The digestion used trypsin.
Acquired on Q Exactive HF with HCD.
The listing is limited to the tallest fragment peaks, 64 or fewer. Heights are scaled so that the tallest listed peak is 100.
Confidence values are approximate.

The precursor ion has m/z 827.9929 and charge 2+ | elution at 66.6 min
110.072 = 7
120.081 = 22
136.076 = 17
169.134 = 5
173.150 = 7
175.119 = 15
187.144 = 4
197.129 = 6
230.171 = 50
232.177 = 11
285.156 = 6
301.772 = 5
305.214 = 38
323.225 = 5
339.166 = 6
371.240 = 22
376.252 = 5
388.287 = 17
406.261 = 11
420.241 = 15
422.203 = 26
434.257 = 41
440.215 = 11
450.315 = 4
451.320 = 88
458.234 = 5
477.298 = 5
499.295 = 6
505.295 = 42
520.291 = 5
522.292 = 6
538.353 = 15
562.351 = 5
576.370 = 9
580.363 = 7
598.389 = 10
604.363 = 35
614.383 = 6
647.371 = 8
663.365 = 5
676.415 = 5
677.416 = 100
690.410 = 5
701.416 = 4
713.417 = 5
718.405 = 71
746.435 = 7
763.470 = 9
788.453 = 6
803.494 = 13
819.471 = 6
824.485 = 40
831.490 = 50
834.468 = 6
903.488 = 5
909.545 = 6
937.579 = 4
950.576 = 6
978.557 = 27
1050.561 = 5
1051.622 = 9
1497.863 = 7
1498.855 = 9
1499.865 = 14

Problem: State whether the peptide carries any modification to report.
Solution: Yep: a TMTpro tag on the N-terminus and a TMTpro tag on K9.

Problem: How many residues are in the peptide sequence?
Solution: Length: 9 residues.

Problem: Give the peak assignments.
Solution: 451.32 -> y1; 580.36 -> y2; 677.42 -> y3; 824.49 -> y4; 434.26 -> b1; 505.30 -> b2; 604.36 -> b3; 718.41 -> b4; 831.49 -> b5; 978.56 -> b6; 562.35 -> y2-H2O; 406.26 -> a1; 477.30 -> a2; 576.37 -> a3; 690.41 -> a4; 803.49 -> a5; 819.47 -> precursor-NH3²⁺; 285.16 -> internal-AVN; 120.08 -> imm(F); 305.21 -> tag ion

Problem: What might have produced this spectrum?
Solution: {"[TMTpro]-EAVNIFPEK[TMTpro]": "90%"}

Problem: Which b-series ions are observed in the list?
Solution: b1, b2, b3, b4, b5 and b6.

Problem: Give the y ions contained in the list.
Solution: y1, y2, y3 and y4.

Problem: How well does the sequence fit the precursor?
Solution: Using the theoretical m/z of 827.9866, one obtains an error of +7.6 ppm.